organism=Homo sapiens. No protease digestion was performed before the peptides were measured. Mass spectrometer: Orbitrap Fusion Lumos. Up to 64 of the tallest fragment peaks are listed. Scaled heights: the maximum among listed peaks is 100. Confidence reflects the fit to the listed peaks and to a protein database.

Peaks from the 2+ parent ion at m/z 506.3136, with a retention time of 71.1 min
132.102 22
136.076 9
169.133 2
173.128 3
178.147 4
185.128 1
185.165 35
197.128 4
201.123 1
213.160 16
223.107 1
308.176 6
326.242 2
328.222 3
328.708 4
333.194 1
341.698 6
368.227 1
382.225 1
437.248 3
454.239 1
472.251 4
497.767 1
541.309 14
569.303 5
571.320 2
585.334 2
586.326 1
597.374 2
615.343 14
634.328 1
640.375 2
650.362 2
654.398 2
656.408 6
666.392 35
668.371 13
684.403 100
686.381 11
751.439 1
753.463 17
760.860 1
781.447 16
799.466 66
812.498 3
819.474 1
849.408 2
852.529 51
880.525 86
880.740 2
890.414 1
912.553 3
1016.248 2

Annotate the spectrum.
[(132.10, "y_1"), (169.13, "int(PV-CO)"), (185.17, "a_2"), (197.13, "int(PV)"), (213.16, "b_2"), (326.24, "b_3"), (328.22, "y_3"), (382.23, "b_7-H2O^2"), (472.25, "int(IRDS)"), (597.37, "b_5"), (656.41, "a_6"), (666.39, "b_6-H2O"), (668.37, "y_6-H2O"), (684.40, "b_6"), (686.38, "y_6"), (753.46, "a_7"), (781.45, "b_7"), (799.47, "y_7"), (852.53, "a_8"), (880.53, "b_8"), (912.55, "y_8")]

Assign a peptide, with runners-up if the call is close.
VIIRDSPVL
Confidence: 0.99

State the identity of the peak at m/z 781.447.
The ion b_7 gives the peak at m/z 781.447; it corresponds to the first 7 residues (VIIRDSP), charge 1+.